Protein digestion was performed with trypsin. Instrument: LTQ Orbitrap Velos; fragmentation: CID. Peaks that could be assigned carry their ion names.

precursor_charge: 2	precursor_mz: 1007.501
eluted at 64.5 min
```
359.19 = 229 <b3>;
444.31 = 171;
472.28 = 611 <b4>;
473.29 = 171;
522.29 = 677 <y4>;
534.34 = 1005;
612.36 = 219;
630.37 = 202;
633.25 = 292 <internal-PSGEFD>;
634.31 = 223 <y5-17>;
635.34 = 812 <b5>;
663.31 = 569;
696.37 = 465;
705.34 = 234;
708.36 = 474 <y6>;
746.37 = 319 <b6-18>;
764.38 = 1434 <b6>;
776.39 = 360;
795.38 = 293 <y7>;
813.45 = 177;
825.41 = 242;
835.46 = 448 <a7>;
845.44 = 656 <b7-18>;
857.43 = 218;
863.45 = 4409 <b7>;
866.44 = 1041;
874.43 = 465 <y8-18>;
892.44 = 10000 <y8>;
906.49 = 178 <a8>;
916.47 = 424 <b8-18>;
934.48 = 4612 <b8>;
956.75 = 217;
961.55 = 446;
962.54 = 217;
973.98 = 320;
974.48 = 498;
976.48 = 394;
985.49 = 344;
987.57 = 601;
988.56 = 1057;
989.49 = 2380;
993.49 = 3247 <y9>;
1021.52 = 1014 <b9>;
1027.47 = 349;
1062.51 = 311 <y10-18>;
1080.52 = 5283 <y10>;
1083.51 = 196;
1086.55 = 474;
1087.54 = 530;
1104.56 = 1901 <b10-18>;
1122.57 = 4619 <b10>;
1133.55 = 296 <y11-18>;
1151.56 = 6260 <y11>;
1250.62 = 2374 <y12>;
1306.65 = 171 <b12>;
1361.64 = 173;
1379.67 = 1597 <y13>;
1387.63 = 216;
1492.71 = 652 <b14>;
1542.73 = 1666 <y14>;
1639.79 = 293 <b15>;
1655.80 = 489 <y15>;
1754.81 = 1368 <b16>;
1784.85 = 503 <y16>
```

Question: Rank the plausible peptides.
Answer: TKEIYQ(+0.98)VASTPSGEFDLK
Confidence: 0.99

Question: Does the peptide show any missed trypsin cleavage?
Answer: 1 missed, following K2.

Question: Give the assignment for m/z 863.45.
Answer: The ion observed at m/z 863.45 is b7. It represents the first 7 residues (TKEIYQV), charge 1+.

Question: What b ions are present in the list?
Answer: b3, b4, b5, b6, b7, b8, b9, b10, b12, b14, b15 and b16.

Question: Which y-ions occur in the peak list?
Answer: y4, y6, y7, y8, y9, y10, y11, y12, y13, y14, y15 and y16.